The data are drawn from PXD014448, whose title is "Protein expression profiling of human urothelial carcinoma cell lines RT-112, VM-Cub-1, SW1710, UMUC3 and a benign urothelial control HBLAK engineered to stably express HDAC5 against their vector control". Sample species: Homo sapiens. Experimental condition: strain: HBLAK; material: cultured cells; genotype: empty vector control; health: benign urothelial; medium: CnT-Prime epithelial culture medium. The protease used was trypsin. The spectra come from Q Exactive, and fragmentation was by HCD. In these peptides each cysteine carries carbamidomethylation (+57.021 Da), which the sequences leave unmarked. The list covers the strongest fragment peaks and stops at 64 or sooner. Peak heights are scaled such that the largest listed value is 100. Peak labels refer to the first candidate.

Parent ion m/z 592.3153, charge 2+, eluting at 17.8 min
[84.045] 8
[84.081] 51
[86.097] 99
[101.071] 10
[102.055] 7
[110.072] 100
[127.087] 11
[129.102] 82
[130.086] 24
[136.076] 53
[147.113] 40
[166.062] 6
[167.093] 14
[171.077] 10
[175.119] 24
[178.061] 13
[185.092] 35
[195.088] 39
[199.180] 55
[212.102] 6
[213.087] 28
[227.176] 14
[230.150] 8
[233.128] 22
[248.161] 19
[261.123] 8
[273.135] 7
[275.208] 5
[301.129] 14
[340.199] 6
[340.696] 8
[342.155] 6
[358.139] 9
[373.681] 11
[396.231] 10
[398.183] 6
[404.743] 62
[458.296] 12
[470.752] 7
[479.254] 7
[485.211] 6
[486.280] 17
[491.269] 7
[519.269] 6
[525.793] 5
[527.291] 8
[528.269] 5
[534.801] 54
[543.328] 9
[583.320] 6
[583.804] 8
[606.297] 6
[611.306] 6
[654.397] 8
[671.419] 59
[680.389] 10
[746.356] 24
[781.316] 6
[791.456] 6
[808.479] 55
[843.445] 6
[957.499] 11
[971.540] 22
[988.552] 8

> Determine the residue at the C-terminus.
K = lysine.

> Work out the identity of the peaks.
- 84.081: imm. K-NH3
- 86.097: imm. L/I
- 110.072: imm. H
- 129.102: y1-H2O
- 130.086: y1-NH3
- 136.076: imm. Y
- 147.113: y1
- 167.093: HG-CO internal
- 185.092: a2
- 195.088: HG internal
- 213.087: b2
- 230.150: y2-H2O
- 233.128: PY-CO internal
- 248.161: y2
- 261.123: PY internal
- 273.135: YH-CO internal
- 301.129: YH internal
- 358.139: b3-H2O
- 396.231: y7-NH3 2+
- 398.183: PYH internal
- 404.743: y7 2+
- 458.296: y4
- 525.793: y9-H2O 2+
- 534.801: y9 2+
- 583.804: parent-NH3 2+
- 611.306: PYHGR internal
- 654.397: y6-NH3
- 671.419: y6
- 791.456: y7-NH3
- 808.479: y7
- 971.540: y8

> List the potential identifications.
DPYHGRPLTK 99%

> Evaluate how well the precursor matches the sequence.
m/z (calc) = 592.3146; error = +1.3 ppm.